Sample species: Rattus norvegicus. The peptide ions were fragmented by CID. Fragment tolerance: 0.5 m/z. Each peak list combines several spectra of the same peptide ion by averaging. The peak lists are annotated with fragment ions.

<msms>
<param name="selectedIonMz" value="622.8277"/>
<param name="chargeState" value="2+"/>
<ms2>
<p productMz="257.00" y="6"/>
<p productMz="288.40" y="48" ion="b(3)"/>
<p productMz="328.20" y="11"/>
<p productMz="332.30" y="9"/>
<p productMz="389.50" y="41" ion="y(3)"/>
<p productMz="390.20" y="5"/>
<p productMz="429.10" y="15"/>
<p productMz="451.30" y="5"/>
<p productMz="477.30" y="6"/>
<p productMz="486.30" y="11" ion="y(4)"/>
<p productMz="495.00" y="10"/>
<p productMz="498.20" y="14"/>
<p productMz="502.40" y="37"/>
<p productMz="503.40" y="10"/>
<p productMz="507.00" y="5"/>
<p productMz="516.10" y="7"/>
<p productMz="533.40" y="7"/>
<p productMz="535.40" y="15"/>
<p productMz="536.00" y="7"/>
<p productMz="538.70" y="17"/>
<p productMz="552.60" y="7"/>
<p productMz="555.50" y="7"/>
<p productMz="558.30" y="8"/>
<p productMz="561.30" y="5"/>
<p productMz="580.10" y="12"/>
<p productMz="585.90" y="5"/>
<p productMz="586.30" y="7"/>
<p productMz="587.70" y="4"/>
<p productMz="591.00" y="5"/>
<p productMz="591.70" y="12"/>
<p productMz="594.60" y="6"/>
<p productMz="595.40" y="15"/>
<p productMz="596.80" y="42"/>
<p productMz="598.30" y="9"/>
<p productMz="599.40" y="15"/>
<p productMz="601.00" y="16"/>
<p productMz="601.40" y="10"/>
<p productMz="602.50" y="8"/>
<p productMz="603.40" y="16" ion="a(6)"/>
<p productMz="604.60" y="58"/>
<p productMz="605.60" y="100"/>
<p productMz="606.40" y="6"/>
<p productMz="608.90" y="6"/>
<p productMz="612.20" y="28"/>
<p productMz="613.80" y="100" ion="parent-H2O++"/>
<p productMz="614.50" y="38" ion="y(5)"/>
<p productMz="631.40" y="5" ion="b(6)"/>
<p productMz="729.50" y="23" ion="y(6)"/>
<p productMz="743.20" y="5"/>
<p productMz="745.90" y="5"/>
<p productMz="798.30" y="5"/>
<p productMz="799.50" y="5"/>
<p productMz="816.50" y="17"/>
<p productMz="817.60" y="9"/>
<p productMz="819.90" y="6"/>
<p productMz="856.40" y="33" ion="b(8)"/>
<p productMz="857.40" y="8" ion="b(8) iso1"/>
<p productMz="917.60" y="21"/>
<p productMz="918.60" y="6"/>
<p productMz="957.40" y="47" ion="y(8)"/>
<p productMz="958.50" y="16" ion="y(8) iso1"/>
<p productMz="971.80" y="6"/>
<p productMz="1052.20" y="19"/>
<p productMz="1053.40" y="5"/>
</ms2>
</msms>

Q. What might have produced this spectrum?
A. SISVEDKPDVR (confidence 90%)